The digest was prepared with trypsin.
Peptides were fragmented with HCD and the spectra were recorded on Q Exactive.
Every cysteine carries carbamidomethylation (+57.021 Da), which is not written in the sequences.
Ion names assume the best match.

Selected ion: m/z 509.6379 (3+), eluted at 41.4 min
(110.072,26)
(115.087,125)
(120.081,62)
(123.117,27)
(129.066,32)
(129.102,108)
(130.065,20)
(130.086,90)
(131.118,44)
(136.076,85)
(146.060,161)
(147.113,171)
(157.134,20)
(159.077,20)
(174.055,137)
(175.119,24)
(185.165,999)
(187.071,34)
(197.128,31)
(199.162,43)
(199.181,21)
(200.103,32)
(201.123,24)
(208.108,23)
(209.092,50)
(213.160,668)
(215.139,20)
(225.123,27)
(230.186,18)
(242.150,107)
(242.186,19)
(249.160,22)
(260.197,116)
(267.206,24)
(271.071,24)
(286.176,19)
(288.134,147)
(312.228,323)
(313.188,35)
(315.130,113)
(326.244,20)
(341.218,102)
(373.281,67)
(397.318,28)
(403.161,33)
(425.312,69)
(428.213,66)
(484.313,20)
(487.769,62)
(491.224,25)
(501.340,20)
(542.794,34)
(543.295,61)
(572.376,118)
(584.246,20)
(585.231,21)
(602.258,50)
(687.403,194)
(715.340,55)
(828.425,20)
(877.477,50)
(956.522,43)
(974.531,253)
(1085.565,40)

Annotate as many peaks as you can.
129.102 y1-H2O, 130.086 y1-NH3, 147.113 y1, 159.077 DA-CO internal, 185.165 a2, 187.071 DA internal, 200.103 AQ internal, 213.160 b2, 242.150 IQ internal, 242.186 y2-H2O, 260.197 y2, 288.134 PW[+3.9949] internal, 312.228 b3, 313.188 AQI internal, 315.130 DAQ internal, 326.244 IVI internal, 341.218 VIQ internal, 373.281 y3, 397.318 a4, 403.161 PW[+3.9949]D internal, 425.312 b4, 428.213 DAQI internal, 484.313 y4-NH3, 487.769 y8 2+, 501.340 y4, 542.794 y9-H2O 2+, 572.376 y5, 602.258 PW[+3.9949]DAQ internal, 687.403 y6, 715.340 PW[+3.9949]DAQI internal, 877.477 y7, 956.522 y8-H2O, 974.531 y8, 1085.565 y9-NH3

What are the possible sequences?
VIVIQPW[+3.9949]DAQILK (very likely, 90%)

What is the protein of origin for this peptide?
Ribosome-recycling factor (frr, A3DE56, Acetivibrio thermocellus), residues 62 to 74.